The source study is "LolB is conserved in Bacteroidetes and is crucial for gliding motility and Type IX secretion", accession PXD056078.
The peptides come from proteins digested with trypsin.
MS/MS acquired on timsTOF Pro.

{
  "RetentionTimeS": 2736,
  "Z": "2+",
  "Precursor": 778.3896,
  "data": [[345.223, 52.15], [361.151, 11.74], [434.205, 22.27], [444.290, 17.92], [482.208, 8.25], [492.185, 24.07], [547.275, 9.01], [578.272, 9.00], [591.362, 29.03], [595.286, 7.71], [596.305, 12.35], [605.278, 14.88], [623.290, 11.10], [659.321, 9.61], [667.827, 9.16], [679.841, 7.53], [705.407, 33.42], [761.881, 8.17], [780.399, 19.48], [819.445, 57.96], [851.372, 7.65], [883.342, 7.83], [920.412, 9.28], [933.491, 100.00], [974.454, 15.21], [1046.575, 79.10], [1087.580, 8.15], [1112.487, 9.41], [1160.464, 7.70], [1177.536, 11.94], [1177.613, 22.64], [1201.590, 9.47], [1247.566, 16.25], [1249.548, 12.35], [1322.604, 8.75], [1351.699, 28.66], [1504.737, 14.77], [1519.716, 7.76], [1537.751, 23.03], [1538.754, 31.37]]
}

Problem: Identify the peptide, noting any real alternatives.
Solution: {"GFSSMLNNNFVGLR": "99%"}

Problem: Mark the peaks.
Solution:
ion	m/z
y3	345.22
y4	444.29
y5	591.36
y6	705.41
y7	819.45
y8	933.49
y9	1046.58
y10	1177.61
y12	1351.70
b6	623.29
b8	851.37
b10	1112.49
y12-NH3++	667.83
b4-H2O	361.15
b5-H2O	492.19
b6-H2O	605.28

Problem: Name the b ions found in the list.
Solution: b6, b8 and b10.

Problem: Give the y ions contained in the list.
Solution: y3, y4, y5, y6, y7, y8, y9, y10 and y12.

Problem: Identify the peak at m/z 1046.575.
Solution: At m/z 1046.575 the ion is y9, which denotes the last 9 residues (LNNNFVGLR), charge 1+.